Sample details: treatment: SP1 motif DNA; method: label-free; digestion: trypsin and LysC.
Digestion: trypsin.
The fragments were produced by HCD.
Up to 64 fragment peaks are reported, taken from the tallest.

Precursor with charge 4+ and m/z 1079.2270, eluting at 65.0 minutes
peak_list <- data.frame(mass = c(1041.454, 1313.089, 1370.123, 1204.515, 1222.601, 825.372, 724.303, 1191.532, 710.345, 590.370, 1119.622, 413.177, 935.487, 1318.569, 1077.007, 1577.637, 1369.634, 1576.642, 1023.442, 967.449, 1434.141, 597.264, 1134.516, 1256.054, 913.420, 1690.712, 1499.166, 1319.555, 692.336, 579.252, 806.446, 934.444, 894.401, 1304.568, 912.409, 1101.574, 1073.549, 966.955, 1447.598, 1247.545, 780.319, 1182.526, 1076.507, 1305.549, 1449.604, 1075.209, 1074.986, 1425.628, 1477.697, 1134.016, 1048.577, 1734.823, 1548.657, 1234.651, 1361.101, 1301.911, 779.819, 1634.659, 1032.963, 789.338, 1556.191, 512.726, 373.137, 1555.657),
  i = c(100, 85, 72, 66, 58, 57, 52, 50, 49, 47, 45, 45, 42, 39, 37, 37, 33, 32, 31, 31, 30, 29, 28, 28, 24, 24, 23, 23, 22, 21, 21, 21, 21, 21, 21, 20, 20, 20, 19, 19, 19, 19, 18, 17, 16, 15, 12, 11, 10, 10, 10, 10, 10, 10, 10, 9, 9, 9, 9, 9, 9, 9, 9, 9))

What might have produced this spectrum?
HSTSPSLDSEYNEELNEDDSQSDEKDQDAIETDAMIKK 99%

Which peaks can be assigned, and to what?
NEE internal = 373.137; b4 = 413.177; b6-H2O = 579.252; y5 = 590.370; b6 = 597.264; b7-H2O = 692.336; b7 = 710.345; b13²⁺ = 724.303; b14-H2O²⁺ = 779.819; b14-NH3²⁺ = 780.319; y7 = 806.446; b8 = 825.372; b9-H2O = 894.401; b9 = 912.409; y24³⁺ = 913.420; y8 = 935.487; b10-H2O = 1023.442; b10 = 1041.454; y9 = 1048.577; y19²⁺ = 1076.507; y19²⁺ 13C = 1077.007; y10 = 1119.622; y20²⁺ = 1134.016; y21-H2O²⁺ = 1182.526; y21²⁺ = 1191.532; b11 = 1204.515; y11 = 1234.651; y22-NH3²⁺ = 1247.545; y22²⁺ = 1256.054; y23-NH3²⁺ = 1304.568; y23²⁺ = 1313.089; b12 = 1318.569; y24-NH3²⁺ = 1361.101; y24²⁺ = 1369.634; y25-NH3²⁺ = 1425.628; y25²⁺ = 1434.141; b13 = 1447.598; y13 = 1477.697; a14 = 1548.657; y27²⁺ = 1555.657; b14 = 1576.642; b14 13C = 1577.637

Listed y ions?
y5, y7, y8, y9, y10, y11, y13, y19, y20, y21, y22, y23, y24, y25 and y27.